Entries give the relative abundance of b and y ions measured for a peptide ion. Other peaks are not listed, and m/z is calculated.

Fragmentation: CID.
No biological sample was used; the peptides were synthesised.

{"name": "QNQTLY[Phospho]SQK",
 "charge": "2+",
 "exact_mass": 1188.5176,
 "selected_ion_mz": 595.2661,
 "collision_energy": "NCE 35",
 "mzs": [243.11, 275.17, 362.20, 371.17, 410.19, 472.22, 474.22, 531.24, 585.30, 605.23, 718.32, 819.36, 828.33, 915.36, 947.42, 1043.42, 1061.47],
 "intensities": [6, 3, 29, 5, 6, 4, 6, 13, 9, 100, 34, 58, 5, 3, 2, 4, 2],
 "assignment": ["b2", "y2", "y3", "b3", "y6^2", "b4", "y7^2", "y8^2", "b5", "y4", "y5", "y6", "b6", "b7", "y7", "b8", "y8"]}

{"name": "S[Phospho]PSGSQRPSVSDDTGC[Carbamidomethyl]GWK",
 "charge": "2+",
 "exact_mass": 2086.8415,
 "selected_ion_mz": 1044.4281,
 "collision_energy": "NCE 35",
 "mzs": [333.19, 390.21, 550.24, 607.27, 690.78, 708.31, 780.30, 796.86, 823.34, 840.38, 849.82, 868.89, 877.36, 878.34, 912.40, 938.37, 960.93, 964.39, 971.38, 1025.40, 1063.46, 1150.49, 1265.52, 1308.55, 1380.54, 1464.65, 1592.71],
 "intensities": [1, 2, 2, 3, 2, 55, 6, 3, 30, 10, 1, 31, 2, 1, 100, 5, 89, 4, 10, 4, 1, 3, 10, 9, 17, 2, 2],
 "assignment": ["y2", "y3", "y4", "y5", "b13^2", "y6", "b7", "y14^2", "y7", "y15^2", "b16^2", "y16^2", "b8", "b17^2", "y17^2", "y8", "y18^2", "b9", "b18^2", "y9", "b10", "b11", "b12", "y12", "b13", "y13", "y14"]}

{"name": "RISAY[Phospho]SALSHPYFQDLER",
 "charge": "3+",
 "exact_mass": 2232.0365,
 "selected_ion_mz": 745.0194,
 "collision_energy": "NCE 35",
 "mzs": [270.19, 304.16, 330.67, 357.22, 415.18, 417.25, 428.26, 471.73, 485.74, 515.24, 532.27, 534.26, 583.77, 602.79, 632.30, 646.31, 660.33, 671.29, 702.85, 713.83, 738.37, 758.32, 781.88, 787.36, 807.40, 829.36, 851.39, 903.40, 908.91, 938.92, 942.44, 965.45, 970.46, 982.43, 1029.48, 1029.97, 1038.97, 1067.52, 1166.54, 1204.57, 1291.61, 1404.69],
 "intensities": [7, 2, 2, 4, 2, 15, 2, 2, 4, 3, 7, 30, 20, 11, 8, 10, 16, 4, 8, 22, 1, 2, 4, 7, 16, 9, 6, 2, 33, 6, 36, 11, 14, 28, 16, 14, 5, 100, 9, 4, 2, 1],
 "assignment": ["b2", "y2", "y5^2", "b3", "b7^2", "y3", "b4", "b8^2", "y7^2", "b9^2", "y4", "y8^2", "b10^2", "y9^2", "b11^2", "y10^2", "y5", "b5", "y11^2", "b12^2", "y12^2", "b6", "y13^2", "b13^2", "y6", "b7", "b14^2", "y14^2", "b15^2", "y15^2", "b8", "b16^2", "y7", "y16^2", "b9", "b17^2", "y17^2", "y8", "b10", "y9", "y10", "y11"]}

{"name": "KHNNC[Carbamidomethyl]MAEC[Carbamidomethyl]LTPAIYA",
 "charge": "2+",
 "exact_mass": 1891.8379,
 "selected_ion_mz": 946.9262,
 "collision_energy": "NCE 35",
 "mzs": [534.29, 635.34, 654.28, 680.28, 728.81, 764.33, 785.32, 820.87, 856.36, 882.88, 902.40, 908.45, 985.40, 1108.53, 1145.43, 1258.51, 1359.56],
 "intensities": [18, 4, 1, 7, 4, 21, 4, 100, 6, 5, 70, 3, 5, 2, 2, 8, 28],
 "assignment": ["y5", "y6", "b5", "b11^2", "b12^2", "b13^2", "b6", "b14^2", "b7", "y15^2", "b15^2", "y8", "b8", "y10", "b9", "b10", "b11"]}

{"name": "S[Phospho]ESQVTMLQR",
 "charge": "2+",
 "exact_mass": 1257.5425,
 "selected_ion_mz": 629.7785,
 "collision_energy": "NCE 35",
 "mzs": [297.05, 303.18, 324.68, 374.21, 384.08, 416.26, 438.24, 481.76, 512.14, 546.28, 547.30, 611.21, 648.35, 712.25, 747.42, 843.30, 875.48, 956.38, 962.51, 1084.44],
 "intensities": [6, 17, 1, 2, 9, 31, 4, 8, 15, 3, 34, 100, 86, 4, 42, 6, 11, 7, 15, 10],
 "assignment": ["b2", "y2", "y5^2", "y6^2", "b3", "y3", "y7^2", "y8^2", "b4", "y9^2", "y4", "b5", "y5", "b6", "y6", "b7", "y7", "b8", "y8", "b9"]}

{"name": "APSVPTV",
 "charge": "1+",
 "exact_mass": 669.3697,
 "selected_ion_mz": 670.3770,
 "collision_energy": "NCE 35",
 "mzs": [219.13, 256.13, 316.19, 355.20, 415.26, 452.25, 553.30, 599.34],
 "intensities": [4, 3, 100, 34, 5, 2, 9, 3],
 "assignment": ["y2", "b3", "y3", "b4", "y4", "b5", "b6", "y6"]}

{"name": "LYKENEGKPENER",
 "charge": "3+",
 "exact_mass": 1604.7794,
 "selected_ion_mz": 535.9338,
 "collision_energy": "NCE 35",
 "mzs": [175.12, 277.15, 322.65, 405.25, 415.21, 418.20, 479.73, 481.75, 530.28, 547.25, 601.28, 644.30, 648.34, 665.32, 716.34, 746.85, 777.38, 829.42, 834.40, 962.49],
 "intensities": [2, 5, 14, 2, 20, 5, 1, 12, 4, 3, 31, 70, 2, 100, 4, 23, 11, 2, 5, 4],
 "assignment": ["y1", "b2", "y5^2", "b3", "y7^2", "y3", "y8^2", "b8^2", "b9^2", "y4", "y10^2", "y5", "b5", "y11^2", "b12^2", "y12^2", "b6", "y7", "b7", "b8"]}